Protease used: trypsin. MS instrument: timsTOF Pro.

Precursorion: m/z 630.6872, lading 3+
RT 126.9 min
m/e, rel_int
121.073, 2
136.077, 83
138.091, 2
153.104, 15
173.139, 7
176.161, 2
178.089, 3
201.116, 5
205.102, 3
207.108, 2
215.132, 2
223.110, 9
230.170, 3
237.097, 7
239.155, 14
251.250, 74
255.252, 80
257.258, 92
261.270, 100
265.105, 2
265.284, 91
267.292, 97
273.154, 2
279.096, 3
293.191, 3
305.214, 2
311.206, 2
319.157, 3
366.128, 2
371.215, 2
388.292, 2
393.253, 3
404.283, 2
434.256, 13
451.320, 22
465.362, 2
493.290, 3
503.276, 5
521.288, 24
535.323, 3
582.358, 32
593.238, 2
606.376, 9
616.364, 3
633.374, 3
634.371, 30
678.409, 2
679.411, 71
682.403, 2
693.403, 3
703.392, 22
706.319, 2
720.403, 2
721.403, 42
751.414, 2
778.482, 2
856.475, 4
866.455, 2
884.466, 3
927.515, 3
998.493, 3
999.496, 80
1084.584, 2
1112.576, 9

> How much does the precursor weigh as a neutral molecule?
First m/z − 1.00728, then × 3: 1889.040 Da.

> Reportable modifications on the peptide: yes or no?
Yes; a TMTpro tag on the N-terminus and a TMTpro tag on K11.

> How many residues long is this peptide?
Peptide length = 11 residues.

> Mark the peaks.
ion	m/z
y1 +K(tmtpro)	451.320
y2 +M	582.358
y3 +P	679.411
y4 +V	778.482
b1 +(tmtpro)-E	434.256
b2 +S	521.288
b3 +L	634.371
b4 +S	721.403
b5 +Y	884.466
b6 +D	999.496
b7 +L	1112.576
b2-H2O	503.276
b3-H2O	616.364
b4-H2O	703.392
b5-H2O	866.455
a2	493.290
a3	606.376
a5	856.475
a7	1084.584
int(YD)	279.096
int(SYD)	366.128
Imm-Y	136.077
intact tag	305.214

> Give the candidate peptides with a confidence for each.
(tmtpro)-ESLSYDLVPMK(tmtpro) (secure, 99%)

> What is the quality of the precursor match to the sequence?
m/z calculated: 630.6895. Resulting error: -3.6 ppm.

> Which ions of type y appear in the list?
y1, y2, y3 and y4.